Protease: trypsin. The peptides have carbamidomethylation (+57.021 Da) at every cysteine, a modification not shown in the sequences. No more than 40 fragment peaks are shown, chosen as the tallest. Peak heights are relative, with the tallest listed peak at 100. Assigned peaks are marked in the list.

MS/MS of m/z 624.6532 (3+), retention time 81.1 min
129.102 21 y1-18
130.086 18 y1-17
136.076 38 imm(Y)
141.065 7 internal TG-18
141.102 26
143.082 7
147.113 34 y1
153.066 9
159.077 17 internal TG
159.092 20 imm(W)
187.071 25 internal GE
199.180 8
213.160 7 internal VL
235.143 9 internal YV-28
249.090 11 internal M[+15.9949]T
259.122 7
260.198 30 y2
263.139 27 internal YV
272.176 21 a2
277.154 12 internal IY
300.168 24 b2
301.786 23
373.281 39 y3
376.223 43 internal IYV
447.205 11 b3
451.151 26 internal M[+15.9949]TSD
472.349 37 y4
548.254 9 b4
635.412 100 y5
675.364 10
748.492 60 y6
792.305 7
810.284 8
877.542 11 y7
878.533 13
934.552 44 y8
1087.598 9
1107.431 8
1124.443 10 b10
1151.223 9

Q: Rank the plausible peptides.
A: LWM[+15.9949]TSDSTGEIYVLLK (99%)

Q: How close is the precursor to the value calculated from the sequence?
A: Error in ppm: -0.5 (calculated m/z 624.6535).